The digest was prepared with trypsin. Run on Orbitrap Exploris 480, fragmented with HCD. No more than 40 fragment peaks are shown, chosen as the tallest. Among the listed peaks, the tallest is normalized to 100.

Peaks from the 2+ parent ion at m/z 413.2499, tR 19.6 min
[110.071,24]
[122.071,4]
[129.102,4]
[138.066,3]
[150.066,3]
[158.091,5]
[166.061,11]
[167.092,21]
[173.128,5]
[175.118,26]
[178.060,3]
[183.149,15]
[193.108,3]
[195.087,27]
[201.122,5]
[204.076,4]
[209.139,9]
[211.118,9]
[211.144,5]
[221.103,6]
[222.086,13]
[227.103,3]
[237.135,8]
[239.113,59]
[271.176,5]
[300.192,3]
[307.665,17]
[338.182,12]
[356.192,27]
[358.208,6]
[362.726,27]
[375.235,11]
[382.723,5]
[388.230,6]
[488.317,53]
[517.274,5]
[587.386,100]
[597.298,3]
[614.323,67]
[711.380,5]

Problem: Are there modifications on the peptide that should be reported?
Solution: No, there is none to report.

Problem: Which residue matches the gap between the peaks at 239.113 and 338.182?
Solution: The match is valine (V): gap 99.069, residue mass 99.068.

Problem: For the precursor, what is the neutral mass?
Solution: Applying (m/z − 1.00728) × 2 yields 824.485 Da.

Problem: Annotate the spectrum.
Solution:
* 110.071 = imm(H)
* 158.091 = y1-NH3
* 173.128 = int. IS-CO
* 175.118 = y1
* 201.122 = int. IS
* 209.139 = int. HV-CO
* 211.118 = a2
* 221.103 = b2-H2O
* 237.135 = int. HV
* 239.113 = b2
* 271.176 = y2-NH3
* 300.192 = int. VIS
* 338.182 = b3
* 358.208 = y3-NH3
* 362.726 = y6++
* 375.235 = y3
* 488.317 = y4
* 587.386 = y5

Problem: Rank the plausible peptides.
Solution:
1) THVISIR: 99%

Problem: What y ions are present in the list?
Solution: y1, y3, y4, y5 and y6.

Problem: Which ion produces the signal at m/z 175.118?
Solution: At m/z 175.118: y1, corresponding to the last residue (R), charge 1+.

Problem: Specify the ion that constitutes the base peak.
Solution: The signal at m/z 587.386 is annotated y5: the last 5 residues (VISIR), charge 1+.

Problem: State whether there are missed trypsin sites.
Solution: No missed cleavages.